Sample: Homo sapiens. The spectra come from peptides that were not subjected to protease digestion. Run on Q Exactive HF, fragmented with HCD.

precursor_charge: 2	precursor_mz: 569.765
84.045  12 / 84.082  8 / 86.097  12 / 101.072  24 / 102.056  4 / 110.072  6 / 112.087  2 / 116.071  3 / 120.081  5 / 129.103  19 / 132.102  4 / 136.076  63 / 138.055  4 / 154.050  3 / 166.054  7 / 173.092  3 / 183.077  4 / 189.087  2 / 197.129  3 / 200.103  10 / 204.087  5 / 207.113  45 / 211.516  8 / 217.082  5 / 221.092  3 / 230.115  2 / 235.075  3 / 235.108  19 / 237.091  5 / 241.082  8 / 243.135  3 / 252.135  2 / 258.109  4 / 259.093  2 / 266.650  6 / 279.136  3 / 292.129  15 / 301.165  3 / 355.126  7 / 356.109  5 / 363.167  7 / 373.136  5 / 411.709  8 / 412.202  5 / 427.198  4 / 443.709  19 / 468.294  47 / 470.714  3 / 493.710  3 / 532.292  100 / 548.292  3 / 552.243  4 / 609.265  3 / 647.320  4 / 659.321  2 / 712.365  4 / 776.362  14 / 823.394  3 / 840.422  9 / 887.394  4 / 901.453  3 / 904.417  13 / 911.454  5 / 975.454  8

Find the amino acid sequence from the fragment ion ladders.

The precursor has m/z 569.765 and charge 2+, which gives a neutral mass of 1137.515 Da.

The y-ion series, read from the C-terminus, with a start of 19.018 (water plus a proton):
y1 132.102: +113.084 = L/I
y2 279.136: +147.034 = M(+15.99)
y4 532.292: +253.156 = a gap, perhaps P + R
y5 647.320: +115.028 = D
y6 776.362: +129.042 = E
y7 904.417: +128.055 = Q
y8 975.454: +71.037 = A
Between the last y ion and the whole peptide (MH+): 163.07 = Y

The b-ion series, read from the N-terminus, with a start of 1.007 (one proton):
b2 235.108: +234.101 = a gap, perhaps A + Y, or F + S, or H + P
b3 363.167: +128.059 = Q

Combined: YAQED[gap 253.156]M[Oxidation]L. These steps give only the mass of each gap. L stands for leucine or isoleucine, which have the same mass.

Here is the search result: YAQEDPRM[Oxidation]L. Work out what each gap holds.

253.156 Da is PR, whose residues add up to 253.154.
The whole peptide comes to 1137.512 Da, against 1137.515 measured.

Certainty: 0.99
Peak annotations: 84.045 -> imm. E-H2O | 86.097 -> imm. L/I | 101.072 -> imm. Q | 102.056 -> imm. E | 112.087 -> imm. R-NH3 | 132.102 -> y(1) | 136.076 -> imm. Y | 200.103 -> internal AQ | 207.113 -> a(2) | 230.115 -> internal QE-CO | 235.108 -> b(2) | 258.109 -> internal QE | 266.650 -> y(4)++ | 279.136 -> y(2) | 355.126 -> internal QED-H2O | 363.167 -> b(3) | 373.136 -> internal QED | 443.709 -> y(7)-H2O++ | 468.294 -> y(4)-CH4SO | 532.292 -> y(4) | 647.320 -> y(5) | 712.365 -> y(6)-CH4SO | 776.362 -> y(6) | 840.422 -> y(7)-CH4SO | 887.394 -> y(7)-NH3 | 904.417 -> y(7) | 911.454 -> y(8)-CH4SO | 975.454 -> y(8)